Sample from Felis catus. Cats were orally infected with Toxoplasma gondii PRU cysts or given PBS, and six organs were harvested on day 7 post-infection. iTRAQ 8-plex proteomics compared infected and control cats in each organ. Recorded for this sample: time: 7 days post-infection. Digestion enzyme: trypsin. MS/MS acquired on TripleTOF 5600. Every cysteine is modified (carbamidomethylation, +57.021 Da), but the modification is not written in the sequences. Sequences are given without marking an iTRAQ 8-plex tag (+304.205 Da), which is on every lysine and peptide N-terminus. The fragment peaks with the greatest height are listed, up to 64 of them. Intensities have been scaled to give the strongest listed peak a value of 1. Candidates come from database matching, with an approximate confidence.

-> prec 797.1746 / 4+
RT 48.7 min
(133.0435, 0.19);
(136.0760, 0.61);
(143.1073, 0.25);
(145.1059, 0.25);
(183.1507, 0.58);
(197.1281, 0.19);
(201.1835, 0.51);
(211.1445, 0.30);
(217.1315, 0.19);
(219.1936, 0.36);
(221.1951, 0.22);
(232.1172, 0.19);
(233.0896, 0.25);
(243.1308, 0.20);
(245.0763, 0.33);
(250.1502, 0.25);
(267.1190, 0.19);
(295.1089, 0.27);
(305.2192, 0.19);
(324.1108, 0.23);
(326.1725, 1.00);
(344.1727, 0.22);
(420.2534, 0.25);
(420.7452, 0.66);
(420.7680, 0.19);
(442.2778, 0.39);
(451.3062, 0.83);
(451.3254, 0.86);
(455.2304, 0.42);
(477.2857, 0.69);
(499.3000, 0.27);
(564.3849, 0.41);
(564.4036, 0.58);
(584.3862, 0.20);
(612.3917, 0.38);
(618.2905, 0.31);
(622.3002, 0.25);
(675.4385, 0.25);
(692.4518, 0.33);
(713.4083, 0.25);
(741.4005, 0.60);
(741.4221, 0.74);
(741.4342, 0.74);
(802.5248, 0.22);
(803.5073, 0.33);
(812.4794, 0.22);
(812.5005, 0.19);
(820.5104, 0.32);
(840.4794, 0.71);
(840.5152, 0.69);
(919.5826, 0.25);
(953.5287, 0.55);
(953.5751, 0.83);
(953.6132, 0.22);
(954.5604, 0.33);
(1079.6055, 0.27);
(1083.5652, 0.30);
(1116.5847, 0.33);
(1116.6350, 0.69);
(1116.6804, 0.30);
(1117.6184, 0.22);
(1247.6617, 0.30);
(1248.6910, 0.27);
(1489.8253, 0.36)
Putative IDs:
* HGLEVIYMIEPIDEYCVQQLK [99%]
Chemical formula: C130[13C]14H229N33[15N]2O41S2 | Monoisotopic mass: 3184.6762 Da | Precursor error: -2.2 ppm | Protein's organism: Felis catus | Order taken from the database: L3-E4, I9-E10, P11-Y15
Fragment matches:
133.0435 imm. C(cam)
136.0760 imm. Y
183.1507 PI-CO internal
211.1445 PI internal
245.0763 DE internal
250.1502 b2 2+
295.1089 YM internal
326.1725 PID internal
420.7452 b5 2+
442.2778 b1
451.3254 y1
477.2857 b6 2+
499.3000 b2
564.4036 y2
584.3862 a3
675.4385 y3-NH3
692.4518 y3
741.4221 b4
803.5073 y4-NH3
820.5104 y4
840.4794 b5
919.5826 y5
953.5751 b6
1079.6055 y6
1116.6350 b7
1247.6617 b8
1489.8253 b10